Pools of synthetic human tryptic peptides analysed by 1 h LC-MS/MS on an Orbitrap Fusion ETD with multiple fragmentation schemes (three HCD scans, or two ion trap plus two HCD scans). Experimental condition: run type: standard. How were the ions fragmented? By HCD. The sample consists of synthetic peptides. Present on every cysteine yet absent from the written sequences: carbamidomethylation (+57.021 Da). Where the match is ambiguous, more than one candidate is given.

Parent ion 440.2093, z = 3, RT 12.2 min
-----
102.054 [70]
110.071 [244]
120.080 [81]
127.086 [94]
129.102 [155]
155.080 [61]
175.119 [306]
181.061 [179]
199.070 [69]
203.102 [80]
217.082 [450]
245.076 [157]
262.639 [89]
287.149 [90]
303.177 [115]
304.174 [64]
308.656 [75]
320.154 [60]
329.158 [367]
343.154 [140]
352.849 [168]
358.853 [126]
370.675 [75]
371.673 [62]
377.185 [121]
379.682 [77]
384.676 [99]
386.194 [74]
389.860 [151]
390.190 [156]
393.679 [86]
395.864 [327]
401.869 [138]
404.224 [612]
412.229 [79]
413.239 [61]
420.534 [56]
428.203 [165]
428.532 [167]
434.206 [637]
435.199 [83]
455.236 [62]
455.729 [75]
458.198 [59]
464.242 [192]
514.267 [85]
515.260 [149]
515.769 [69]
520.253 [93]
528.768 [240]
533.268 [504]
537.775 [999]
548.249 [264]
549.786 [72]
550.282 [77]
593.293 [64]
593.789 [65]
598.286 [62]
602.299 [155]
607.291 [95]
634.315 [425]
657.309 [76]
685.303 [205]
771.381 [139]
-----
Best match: DEFRHTETQR
Confidence in the match: near certain
Molecular formula: C54H83N19O20
Calculated mass: 1317.6062 Da
Error: -0.1 ppm
Bonds covered: 9 of 9
Precursor neutral mass: 1317.606 Da
Stretches of unproven order: none
Peak identities:
  175.119 y_1
  303.177 y_2
  404.224 y_3
  533.268 y_4
  634.315 y_5
  771.381 y_6
  386.194 y_6 2+
  464.242 y_7 2+
  537.775 y_8 2+
  358.853 y_8 3+
  602.299 y_9 2+
  401.869 y_9 3+
  245.076 b_2
  548.249 b_4
  685.303 b_5
  343.154 b_5 2+
  393.679 b_6 2+
  458.198 b_7 2+
  515.260 y_4-H2O
  308.656 y_5-H2O 2+
  377.185 y_6-H2O 2+
  455.236 y_7-H2O 2+
  455.729 y_7-NH3 2+
  528.768 y_8-H2O 2+
  593.293 y_9-H2O 2+
  593.789 y_9-NH3 2+
  384.676 b_6-H2O 2+
  217.082 a_2
  520.253 a_4
  657.309 a_5
  434.206 precursor-H2O 3+
  304.174 FR internal
  102.054 Imm-E
  110.071 Imm-H
  120.080 Imm-F